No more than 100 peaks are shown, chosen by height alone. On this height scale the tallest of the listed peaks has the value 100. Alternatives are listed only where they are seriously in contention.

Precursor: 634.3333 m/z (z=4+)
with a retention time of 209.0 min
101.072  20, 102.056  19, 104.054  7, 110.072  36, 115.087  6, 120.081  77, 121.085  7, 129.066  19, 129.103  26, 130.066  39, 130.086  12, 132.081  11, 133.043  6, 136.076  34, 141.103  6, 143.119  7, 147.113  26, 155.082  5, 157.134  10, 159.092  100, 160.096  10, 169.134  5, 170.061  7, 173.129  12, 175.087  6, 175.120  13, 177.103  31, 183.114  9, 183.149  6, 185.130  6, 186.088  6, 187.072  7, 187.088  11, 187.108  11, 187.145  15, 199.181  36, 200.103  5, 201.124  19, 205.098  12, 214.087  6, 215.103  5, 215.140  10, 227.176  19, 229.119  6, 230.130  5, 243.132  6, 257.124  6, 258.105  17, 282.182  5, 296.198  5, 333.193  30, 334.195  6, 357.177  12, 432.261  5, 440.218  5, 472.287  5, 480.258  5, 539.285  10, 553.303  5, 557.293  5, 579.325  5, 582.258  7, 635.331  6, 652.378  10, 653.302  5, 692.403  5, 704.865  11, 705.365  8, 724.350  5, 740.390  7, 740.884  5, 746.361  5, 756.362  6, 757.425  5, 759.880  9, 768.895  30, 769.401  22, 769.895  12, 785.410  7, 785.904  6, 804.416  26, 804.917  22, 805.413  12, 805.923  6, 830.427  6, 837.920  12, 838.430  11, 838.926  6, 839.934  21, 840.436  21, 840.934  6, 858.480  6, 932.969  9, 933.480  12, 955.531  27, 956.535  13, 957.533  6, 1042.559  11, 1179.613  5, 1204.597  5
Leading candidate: AGQ[Deamidated]VVTIWAAGAGATHSPPTDLVWK (prob. 0.99)
Theoretical neutral mass: 2533.2965 Da
Mass error: +3.0 ppm
Intensity explained: 56%
Protein: Prelamin-A/C (LMNA, P02545)
Protein's organism: Homo sapiens
Order taken from the database: A1-G2, V5-T6, G13-T15, P19-L22
Marked peaks: 147.113 = y1+; 333.193 = y2+; 432.261 = y3+; 858.480 = y7+; 955.531 = y8+; 1042.559 = y9+; 1179.613 = y10+; 704.865 = y13++; 740.390 = y14++; 768.895 = y15++; 804.416 = y16++; 839.934 = y17++; 932.969 = y18++; 129.066 = b2+; 258.105 = b3+; 357.177 = b4+; 557.293 = b6+; 129.103 = y1-H2O+; 130.086 = y1-NH3+; 759.880 = y15-H2O++; 539.285 = b6-H2O+; 652.378 = b7-H2O+; 101.072 = a2+; 173.129 = VT-CO internal; 183.114 = VT-H2O internal; 186.088 = GAG internal; 187.072 = GQ[Deamidated] internal; 187.145 = TI-CO internal; 200.103 = AAG internal; 201.124 = VT internal; 215.140 = TI internal; 229.119 = Q[Deamidated]V internal; 257.124 = AGAG internal; 110.072 = immonium H; 159.092 = immonium W; 160.096 = immonium W 13C; 334.195 = y2+ 13C; 705.365 = y13++ 13C; 769.401 = y15++ 13C; 769.895 = y15++ 13C2; 804.917 = y16++ 13C; 805.413 = y16++ 13C2; 840.436 = y17++ 13C; 840.934 = y17++ 13C2; 956.535 = y8+ 13C; 957.533 = y8+ 13C2

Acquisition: The analysed material came from Homo sapiens. Sample conditions: material: cells; extract: HLA class I bound peptides (immunoprecipitation); fraction: SCX fraction 3. Precursor fragmentation: HCD.